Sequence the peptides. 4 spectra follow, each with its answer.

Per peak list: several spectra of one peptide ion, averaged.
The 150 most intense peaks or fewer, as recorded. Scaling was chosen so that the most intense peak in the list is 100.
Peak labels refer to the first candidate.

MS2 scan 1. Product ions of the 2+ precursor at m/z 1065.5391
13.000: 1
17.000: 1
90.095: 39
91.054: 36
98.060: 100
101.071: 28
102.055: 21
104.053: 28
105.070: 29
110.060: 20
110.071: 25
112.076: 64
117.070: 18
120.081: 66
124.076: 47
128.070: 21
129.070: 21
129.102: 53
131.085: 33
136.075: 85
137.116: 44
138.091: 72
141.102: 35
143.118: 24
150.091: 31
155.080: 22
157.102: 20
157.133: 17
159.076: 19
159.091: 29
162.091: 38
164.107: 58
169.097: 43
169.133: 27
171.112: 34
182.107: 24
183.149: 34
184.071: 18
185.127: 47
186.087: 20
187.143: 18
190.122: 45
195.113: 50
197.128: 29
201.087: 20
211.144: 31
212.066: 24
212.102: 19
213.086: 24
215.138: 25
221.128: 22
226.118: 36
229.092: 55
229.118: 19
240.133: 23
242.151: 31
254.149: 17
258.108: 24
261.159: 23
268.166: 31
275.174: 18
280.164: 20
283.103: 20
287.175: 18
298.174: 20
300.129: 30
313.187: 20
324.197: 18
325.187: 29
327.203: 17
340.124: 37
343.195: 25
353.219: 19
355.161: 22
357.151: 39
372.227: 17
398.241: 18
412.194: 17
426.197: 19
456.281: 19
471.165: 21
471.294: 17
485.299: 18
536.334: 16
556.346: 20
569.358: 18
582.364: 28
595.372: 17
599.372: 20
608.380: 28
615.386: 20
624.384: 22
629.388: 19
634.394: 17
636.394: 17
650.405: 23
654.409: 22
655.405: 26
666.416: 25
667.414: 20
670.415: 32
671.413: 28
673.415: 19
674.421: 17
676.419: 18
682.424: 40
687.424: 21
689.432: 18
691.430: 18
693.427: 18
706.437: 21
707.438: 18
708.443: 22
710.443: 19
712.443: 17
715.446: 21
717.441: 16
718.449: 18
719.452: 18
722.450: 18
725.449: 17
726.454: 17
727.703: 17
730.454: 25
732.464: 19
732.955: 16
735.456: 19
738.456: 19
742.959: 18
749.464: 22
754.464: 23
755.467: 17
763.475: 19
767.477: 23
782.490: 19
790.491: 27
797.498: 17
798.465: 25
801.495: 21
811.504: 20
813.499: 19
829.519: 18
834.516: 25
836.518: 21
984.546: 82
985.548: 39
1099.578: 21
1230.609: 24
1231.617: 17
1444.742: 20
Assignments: 984.546 [y9]; 229.092 [b2]; 185.127 [y1]; 357.151 [b4]; 985.548 [y9 isotope]; 340.124 [b4-NH3]; 670.415 [y6]; 300.129 [b3]; 159.091 [imm W]; 325.187 [y3-H2O]; 671.413 [y6 isotope]; 104.053 [imm M]; 798.465 [y8]; 343.195 [y3]; 212.066 [b2-NH3]; 1230.609 [y11]; 1099.578 [y10]; 471.165 [b5-NH3]; 1444.742 [y13]; 283.103 [b3-NH3]; 456.281 [y4]; 569.358 [y5]; 1231.617 [y11 isotope]
What it could be: {"NNAGMVVTLMDWGATLLSAR[Label:13C(6)15N(4)]": "99%"}
Intensity explained: 18% | Cleavages seen: 13 of 19 | Organism: Escherichia coli | Order taken from the database: M5-V7, T8-L9, G13-A14, S18-A19

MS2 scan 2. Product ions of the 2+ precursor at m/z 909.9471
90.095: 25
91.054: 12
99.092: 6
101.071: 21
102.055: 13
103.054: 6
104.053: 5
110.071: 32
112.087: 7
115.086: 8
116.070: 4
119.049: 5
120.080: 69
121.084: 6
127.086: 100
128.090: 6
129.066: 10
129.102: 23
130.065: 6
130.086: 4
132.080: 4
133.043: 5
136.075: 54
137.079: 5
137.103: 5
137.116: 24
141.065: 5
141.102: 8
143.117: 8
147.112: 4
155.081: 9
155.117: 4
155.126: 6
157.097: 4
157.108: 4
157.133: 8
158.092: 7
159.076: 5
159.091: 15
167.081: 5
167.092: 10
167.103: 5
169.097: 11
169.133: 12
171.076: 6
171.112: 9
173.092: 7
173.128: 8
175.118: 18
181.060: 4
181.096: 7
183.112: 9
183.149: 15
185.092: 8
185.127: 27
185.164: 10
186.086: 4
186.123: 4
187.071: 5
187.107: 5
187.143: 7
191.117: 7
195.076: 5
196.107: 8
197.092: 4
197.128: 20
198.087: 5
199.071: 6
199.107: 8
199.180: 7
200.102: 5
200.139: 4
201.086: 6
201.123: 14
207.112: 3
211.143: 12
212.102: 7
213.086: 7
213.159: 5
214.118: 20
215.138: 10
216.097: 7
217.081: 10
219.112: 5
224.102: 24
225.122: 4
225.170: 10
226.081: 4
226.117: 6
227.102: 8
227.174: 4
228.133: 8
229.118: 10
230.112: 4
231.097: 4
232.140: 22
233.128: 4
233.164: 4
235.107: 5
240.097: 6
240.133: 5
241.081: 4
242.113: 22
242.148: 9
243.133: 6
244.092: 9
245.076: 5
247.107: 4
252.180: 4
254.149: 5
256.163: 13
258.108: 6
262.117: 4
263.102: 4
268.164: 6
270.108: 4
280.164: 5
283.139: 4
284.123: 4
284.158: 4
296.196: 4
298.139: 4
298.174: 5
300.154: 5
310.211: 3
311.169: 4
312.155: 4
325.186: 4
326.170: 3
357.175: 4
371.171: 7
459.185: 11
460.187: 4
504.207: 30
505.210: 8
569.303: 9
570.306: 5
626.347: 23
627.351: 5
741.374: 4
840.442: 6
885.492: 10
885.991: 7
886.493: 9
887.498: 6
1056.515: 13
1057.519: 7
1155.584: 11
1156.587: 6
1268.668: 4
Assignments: 127.086 [a1]; 120.080 [imm F]; 504.207 [b4]; 224.102 [b2-H2O]; 232.140 [y1]; 242.113 [b2]; 101.071 [imm Q]; 214.118 [a2]; 102.055 [imm E]; 155.081 [b1]; 505.210 [b4 isotope]; 371.171 [b3-H2O]; 121.084 [imm F isotope]; 128.090 [a1 isotope]; 357.175 [internal DLQ]
What it could be: {"[Carbamidomethyl]-PSFDIVSEVDLQEAR[Carbamidomethyl]": "90%"}
Intensity explained: 26% | Cleavages seen: 4 of 14 | Organism: Escherichia coli | Order taken from the database: F3-D4, I5-A14

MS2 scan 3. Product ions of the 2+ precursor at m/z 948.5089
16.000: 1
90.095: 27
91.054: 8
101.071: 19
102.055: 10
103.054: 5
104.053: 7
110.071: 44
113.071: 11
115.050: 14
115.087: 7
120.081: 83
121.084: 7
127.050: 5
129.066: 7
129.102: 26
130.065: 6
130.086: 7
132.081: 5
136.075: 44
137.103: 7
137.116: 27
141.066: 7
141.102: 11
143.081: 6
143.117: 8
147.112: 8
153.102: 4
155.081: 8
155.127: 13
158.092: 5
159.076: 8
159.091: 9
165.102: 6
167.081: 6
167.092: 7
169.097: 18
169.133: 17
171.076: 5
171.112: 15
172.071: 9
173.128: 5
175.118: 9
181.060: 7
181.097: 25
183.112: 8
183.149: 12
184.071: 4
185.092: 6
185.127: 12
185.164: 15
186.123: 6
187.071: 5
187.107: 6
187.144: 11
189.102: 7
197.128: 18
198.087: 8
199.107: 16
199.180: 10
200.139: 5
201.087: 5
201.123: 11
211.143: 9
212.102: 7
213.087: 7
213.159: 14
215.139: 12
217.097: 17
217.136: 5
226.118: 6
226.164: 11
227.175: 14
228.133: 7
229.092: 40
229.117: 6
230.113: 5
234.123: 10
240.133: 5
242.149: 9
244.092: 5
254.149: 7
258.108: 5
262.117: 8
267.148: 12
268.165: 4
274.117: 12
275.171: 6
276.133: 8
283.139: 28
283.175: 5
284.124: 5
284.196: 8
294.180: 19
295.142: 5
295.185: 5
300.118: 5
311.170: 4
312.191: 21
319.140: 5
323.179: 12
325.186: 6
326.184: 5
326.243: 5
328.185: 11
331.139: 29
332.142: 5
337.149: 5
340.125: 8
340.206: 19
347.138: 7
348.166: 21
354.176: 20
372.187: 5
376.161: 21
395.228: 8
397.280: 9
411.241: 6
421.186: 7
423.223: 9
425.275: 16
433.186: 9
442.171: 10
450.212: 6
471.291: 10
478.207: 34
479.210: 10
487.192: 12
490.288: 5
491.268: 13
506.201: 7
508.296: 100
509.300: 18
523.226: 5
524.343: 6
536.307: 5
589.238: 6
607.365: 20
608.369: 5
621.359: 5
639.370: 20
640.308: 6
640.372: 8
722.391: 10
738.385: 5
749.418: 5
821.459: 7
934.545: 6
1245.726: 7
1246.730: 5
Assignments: 508.296 [y5]; 120.081 [imm F]; 229.092 [b3]; 283.139 [internal PAN]; 137.116 [y1-H2O]; 312.191 [internal PTI]; 376.161 [b4]; 348.166 [a4]; 607.365 [y6]; 639.370 [internal PTILVD]; 354.176 [internal PANA]; 294.180 [internal PTI-H2O]; 340.206 [y3]; 101.071 [imm Q]; 509.300 [y5 isotope]; 425.275 [internal PTIL]; 115.050 [b2]; 491.268 [y5-NH3]; 155.127 [y1]; 323.179 [y3-NH3]; 328.185 [internal LVD]; 226.164 [y2]; 722.391 [y7]; 640.372 [internal PTILVD isotope]; 821.459 [y8]; 506.201 [b5-NH3]; 121.084 [imm F isotope]; 1245.726 [y12]; 411.241 [y4]; 934.545 [y9]; 524.343 [internal PTILV]; 523.226 [b5]; 326.243 [internal ILV]; 608.369 [y6 isotope]; 319.140 [internal GNF]; 1246.730 [y12 isotope]; 295.185 [internal PTI-H2O isotope]; 268.165 [internal VPA]
What it could be: {"GGNFFQPTILVDVPANAK[Label:13C(6)15N(2)]": "99%"}
Intensity explained: 39% | Cleavages seen: 14 of 17 | Organism: Escherichia coli | Order taken from the database: P7-I9

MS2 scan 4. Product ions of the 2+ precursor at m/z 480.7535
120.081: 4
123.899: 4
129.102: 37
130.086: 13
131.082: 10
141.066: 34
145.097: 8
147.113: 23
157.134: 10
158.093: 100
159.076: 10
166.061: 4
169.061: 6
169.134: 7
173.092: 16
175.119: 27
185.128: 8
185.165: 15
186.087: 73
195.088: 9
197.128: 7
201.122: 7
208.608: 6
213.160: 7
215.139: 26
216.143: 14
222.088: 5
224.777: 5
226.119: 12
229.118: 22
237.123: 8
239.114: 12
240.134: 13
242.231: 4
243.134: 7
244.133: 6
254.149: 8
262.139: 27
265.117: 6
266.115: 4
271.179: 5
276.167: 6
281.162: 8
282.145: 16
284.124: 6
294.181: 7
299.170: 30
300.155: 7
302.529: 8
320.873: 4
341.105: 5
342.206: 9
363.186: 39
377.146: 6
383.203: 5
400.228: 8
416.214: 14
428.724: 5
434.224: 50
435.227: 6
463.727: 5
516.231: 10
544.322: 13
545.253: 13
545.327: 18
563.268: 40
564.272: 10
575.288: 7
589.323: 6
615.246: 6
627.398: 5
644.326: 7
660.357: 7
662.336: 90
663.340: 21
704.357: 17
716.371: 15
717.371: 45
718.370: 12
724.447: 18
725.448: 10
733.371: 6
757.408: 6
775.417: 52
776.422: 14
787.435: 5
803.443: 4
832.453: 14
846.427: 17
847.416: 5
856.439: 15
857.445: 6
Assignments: 158.093 [a2]; 662.336 [y6]; 186.087 [b2]; 775.417 [y7]; 434.224 [y4]; 563.268 [y5]; 363.186 [y3]; 129.102 [y1-H2O]; 299.170 [b3]; 262.139 [y2]; 147.113 [y1]; 229.118 [internal VE]; 663.340 [y6 isotope]; 282.145 [internal VEA-H2O]; 173.092 [internal AT]; 185.165 [internal IV-CO]; 416.214 [y4-H2O]; 776.422 [y7 isotope]; 545.253 [y5-H2O]; 130.086 [y1-NH3]; 564.272 [y5 isotope]; 157.134 [internal AI-CO]; 342.206 [internal IVE]; 281.162 [b3-H2O]; 185.128 [internal AI]; 145.097 [internal AT-CO]; 213.160 [internal IV]; 201.122 [internal VE-CO]; 644.326 [y6-H2O]; 300.155 [internal VEA]; 208.608 [y4-H2O^2+]; 169.061 [b2-NH3]; 244.133 [y2-H2O]; 435.227 [y4 isotope]; 757.408 [y7-H2O]; 271.179 [a3]
What it could be: {"NAIVEATDK": "99%"}
Intensity explained: 59% | Cleavages seen: 7 of 8 | Organism: Escherichia coli | Order taken from the database: N1-A2

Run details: The sample was taken from Escherichia coli. Ions fragmented via HCD.